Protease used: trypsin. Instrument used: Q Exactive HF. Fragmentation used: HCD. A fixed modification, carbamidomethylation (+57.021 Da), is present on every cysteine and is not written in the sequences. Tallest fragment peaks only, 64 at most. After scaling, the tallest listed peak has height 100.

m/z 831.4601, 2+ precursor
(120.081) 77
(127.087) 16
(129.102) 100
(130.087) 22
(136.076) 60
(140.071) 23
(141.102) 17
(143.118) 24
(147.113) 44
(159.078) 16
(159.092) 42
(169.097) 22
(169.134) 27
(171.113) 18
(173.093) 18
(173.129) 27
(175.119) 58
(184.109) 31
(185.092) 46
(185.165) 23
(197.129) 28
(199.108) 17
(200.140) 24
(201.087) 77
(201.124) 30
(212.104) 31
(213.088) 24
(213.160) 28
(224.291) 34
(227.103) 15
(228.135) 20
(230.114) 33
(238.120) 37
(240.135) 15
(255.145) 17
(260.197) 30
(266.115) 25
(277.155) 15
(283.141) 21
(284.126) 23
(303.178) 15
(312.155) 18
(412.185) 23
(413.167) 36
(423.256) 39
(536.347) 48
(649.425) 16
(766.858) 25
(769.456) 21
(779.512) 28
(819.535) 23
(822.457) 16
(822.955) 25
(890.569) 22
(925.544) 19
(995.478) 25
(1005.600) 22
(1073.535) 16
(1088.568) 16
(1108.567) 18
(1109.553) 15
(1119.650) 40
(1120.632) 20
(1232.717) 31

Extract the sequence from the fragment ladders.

For precursor m/z 831.4601 and charge 2+: neutral mass 1660.906 Da.

y series, C-terminal end first, starting from the mass of water plus a proton (19.018):
y1 147.113: +128.095 = K
y2 260.197: +113.084 = L/I
y3 423.256: +163.059 = Y
y4 536.347: +113.091 = L/I
y5 649.425: +113.078 = L/I
y7 819.535: +170.110 = tentatively A + V, or G + L/I, order unknown
y8 890.569: +71.034 = A
y9 1005.600: +115.031 = D
y10 1119.650: +114.050 = N
y11 1232.717: +113.067 = L/I
What remains between the final y ion and the whole peptide (MH+)? 429.20 = an unassigned stretch

Result: <gap 429.20>LNDA<gap 170.110>LLYLK, incomplete where a mass is shown. Any L could be I.

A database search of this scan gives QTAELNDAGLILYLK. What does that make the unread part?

- QTAE: calculated 429.186, observed 429.20
- GL: calculated 170.106, observed 170.110
Calculated mass 1660.904 Da; observed 1660.906 Da.

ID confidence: firm
Assignments:
m/z 129.102: y1-H2O+
m/z 130.087: y1-NH3+
m/z 136.076: Imm-Y
m/z 147.113: y1+
m/z 212.104: b2-H2O+
m/z 213.088: b2-NH3+
m/z 230.114: b2+
m/z 260.197: y2+
m/z 283.141: b3-H2O+
m/z 284.126: b3-NH3+
m/z 412.185: b4-H2O+
m/z 413.167: b4-NH3+
m/z 423.256: y3+
m/z 536.347: y4+
m/z 649.425: y5+
m/z 819.535: y7+
m/z 822.457: p-H2O++
m/z 822.955: p-NH3++
m/z 890.569: y8+
m/z 995.478: b10-H2O+
m/z 1005.600: y9+
m/z 1108.567: b11-H2O+
m/z 1109.553: b11-NH3+
m/z 1119.650: y10+
m/z 1232.717: y11+